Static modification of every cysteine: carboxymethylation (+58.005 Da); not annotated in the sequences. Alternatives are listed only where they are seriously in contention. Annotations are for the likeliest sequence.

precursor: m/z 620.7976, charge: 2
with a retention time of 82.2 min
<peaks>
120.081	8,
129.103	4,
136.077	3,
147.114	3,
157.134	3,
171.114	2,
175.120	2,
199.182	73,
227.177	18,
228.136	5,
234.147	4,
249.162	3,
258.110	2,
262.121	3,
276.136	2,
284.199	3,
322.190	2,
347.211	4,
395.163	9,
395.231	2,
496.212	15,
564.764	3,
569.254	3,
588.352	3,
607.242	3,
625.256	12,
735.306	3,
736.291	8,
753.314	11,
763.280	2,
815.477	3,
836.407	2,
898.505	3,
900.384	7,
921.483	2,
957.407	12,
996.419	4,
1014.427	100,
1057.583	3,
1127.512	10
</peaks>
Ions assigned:
- 147.11: y1 +K
- 234.15: y2 +S
- 395.16: y3 +C
- 496.21: y4 +T
- 625.26: y5 +E
- 753.31: y6 +Q
- 900.38: y7 +F
- 957.41: y8 +G
- 1014.43: y9 +G
- 1127.51: y10 +L
- 227.18: b2 +LL
- 284.20: b3 +G
- 129.10: y1-H2O
- 607.24: y5-H2O
- 735.31: y6-H2O
- 736.29: y6-NH3
- 996.42: y9-H2O
- 199.18: a2
- 171.11: int. LG
- 228.14: int. LGG
- 258.11: int. QE
- 262.12: int. GGF
- 276.14: int. FQ
- 120.08: imm. F
Assignment: LLGGFQETCSK [99%]
Mods: only the fixed ones
Molecular formula: C53H85N13O19S
Theoretical neutral mass: 1239.5805 Da
Precursor mass error: +0.1 ppm
Intensity explained: 88%
Protein: Guanine nucleotide-binding protein-like 3 (GNL3, Q9BVP2)
Protein positions: 243-253
Species: Homo sapiens
Measured neutral mass: 1239.581 Da
Order taken from the database: none

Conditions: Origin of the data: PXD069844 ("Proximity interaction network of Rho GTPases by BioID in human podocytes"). This sample is of Homo sapiens origin. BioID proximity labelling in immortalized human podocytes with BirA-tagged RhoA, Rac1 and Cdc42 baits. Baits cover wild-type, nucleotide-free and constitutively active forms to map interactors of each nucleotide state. Sample conditions: material: immortalized podocytes, streptavidin pulldown; treatment: BioID bait Rac1; genotype: wild type. The proteins had been digested by trypsin. Instrument of acquisition: Orbitrap Fusion.